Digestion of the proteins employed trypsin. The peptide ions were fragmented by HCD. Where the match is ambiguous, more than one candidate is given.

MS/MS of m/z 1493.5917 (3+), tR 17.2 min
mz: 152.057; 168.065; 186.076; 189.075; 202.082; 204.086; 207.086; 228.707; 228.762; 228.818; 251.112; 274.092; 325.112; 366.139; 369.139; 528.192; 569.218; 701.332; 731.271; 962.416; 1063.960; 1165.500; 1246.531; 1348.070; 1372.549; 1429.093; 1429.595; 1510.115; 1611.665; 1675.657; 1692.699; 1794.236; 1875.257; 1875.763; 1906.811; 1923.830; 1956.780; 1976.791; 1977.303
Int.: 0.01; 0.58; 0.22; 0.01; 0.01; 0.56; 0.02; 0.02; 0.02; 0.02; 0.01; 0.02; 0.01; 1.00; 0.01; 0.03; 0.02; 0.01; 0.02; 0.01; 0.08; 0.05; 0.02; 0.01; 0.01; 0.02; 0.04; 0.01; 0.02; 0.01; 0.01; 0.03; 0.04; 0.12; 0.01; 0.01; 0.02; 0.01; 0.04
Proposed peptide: unknown
Precursor neutral mass: 4477.753 Da